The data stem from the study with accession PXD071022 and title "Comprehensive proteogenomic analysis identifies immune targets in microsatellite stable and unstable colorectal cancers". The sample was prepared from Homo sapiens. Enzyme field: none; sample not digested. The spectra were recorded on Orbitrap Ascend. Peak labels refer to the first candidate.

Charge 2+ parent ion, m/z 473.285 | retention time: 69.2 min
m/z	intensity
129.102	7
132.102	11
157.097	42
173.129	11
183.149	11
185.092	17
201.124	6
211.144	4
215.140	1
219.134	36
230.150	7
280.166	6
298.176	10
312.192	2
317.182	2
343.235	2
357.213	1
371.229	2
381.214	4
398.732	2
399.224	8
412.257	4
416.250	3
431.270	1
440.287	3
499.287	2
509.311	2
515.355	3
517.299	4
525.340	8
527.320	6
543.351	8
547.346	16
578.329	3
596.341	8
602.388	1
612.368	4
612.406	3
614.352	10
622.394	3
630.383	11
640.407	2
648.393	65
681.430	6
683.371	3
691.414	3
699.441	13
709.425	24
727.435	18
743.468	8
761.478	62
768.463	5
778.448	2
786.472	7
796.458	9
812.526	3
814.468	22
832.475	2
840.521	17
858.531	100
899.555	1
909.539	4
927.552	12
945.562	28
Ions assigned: y1 +L = 132.10, y2 +S = 219.13, y5 +KSI = 547.35, y6 +T = 648.39, y7 +L = 761.48, y8 +P = 858.53, b2 +SP = 185.09, b3 +L = 298.18, b4 +T = 399.22, b5 +K = 527.32, b6 +S = 614.35, b7 +I = 727.44, b8 +S = 814.47, y2-H2O = 201.12, y6-H2O = 630.38, y7-H2O = 743.47, y8-H2O = 840.52, b3-H2O = 280.17, b4-H2O = 381.21, b5-H2O = 509.31, b6-H2O = 596.34, b7-H2O = 709.43, b8-H2O = 796.46, b8-H2O++ = 398.73, a2 = 157.10, a4 = 371.23, a7 = 699.44, a8 = 786.47, p = 945.56, internal-PL-CO = 183.15, internal-PL = 211.14, internal-LT = 215.14, internal-TK = 230.15, internal-PLT = 312.19, internal-TKS = 317.18, internal-LTK = 343.24, internal-KSIS = 416.25, internal-PLTK = 440.29, internal-PLTKSI = 640.41
Peptide candidates:
1. SPLTKSISL - 99%
PTMs: none; Formula: C42H76N10O14; Matched intensity: 85%; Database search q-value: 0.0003; Protein match: A-kinase anchor protein 13 (AKAP13, Q12802); Residues: 1683-1691; Protein's organism: Homo sapiens; Measured neutral mass: 944.555 Da; Stretches of unproven order: none